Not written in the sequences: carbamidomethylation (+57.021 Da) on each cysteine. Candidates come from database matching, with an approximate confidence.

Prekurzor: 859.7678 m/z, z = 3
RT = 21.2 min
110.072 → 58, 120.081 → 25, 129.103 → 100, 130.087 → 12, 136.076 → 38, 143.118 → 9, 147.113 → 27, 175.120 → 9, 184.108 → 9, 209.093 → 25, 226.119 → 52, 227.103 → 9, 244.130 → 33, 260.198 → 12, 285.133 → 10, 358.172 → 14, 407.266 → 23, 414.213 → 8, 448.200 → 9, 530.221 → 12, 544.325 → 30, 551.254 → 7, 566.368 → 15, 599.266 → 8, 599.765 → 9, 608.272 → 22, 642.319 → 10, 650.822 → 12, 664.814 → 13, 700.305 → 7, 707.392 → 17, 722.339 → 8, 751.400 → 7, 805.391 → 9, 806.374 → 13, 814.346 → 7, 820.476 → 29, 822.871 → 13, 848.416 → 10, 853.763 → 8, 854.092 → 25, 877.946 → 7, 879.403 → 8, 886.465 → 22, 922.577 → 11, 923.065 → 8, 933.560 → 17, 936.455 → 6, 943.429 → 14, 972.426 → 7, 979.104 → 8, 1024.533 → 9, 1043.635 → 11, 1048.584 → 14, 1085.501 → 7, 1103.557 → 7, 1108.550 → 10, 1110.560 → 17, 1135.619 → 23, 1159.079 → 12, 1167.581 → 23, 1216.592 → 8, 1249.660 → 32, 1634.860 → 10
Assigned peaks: y1 +K = 147.113, y2 +I = 260.198, y3 +F = 407.266, y4 +H = 544.325, y5 +Y = 707.392, y6 +L = 820.476, y7 +I = 933.560, y8 +D = 1048.584, y9 +S = 1135.619, y10 +N = 1249.660, y14 = 1634.860, y15++ +H = 886.465, y17++ +YI = 1024.533, y19++ +GD = 1110.560, y20++ +N = 1167.581, b2 +DK = 244.130, b3 +N = 358.172, b5 +GD = 530.221, b7 +YI = 806.374, b8 +H = 943.429, b10++ +GT = 551.254, b11++ +N = 608.272, b12++ +I = 664.814, b15++ +NSD = 822.871, b16++ +I = 879.403, y1-H2O = 129.103, y1-NH3 = 130.087, y15-NH3++ = 877.946, y20-NH3++ = 1159.079, b2-H2O = 226.119, b2-NH3 = 227.103, b11-H2O++ = 599.266, b11-NH3++ = 599.765, b15-NH3++ = 814.346, p-H2O+++ = 853.763, p-NH3+++ = 854.092, internal-HF = 285.133, internal-YIH = 414.213, internal-YHF = 448.200, imm. H = 110.072, imm. F = 120.081, imm. Y = 136.076
Candidates:
* DKNGDYIHGTNINSDILYHFIK (very strong)
Calculated monoisotopic mass: 2576.2660 Da
Precursor error: +6.1 ppm
Matched intensity: 80%
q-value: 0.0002
From protein: Osmiophilic body protein G377 (PF3D7_1250100, Q8I4T3)
Protein positions: 2868-2889

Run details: The sample under study is from Plasmodium falciparum 3D7. The sample: strain: 3D7; material: gametocytes; extract: acid-extracted histones, in-gel digest. The peptides result from digestion with trypsin. Acquired on Q Exactive Plus.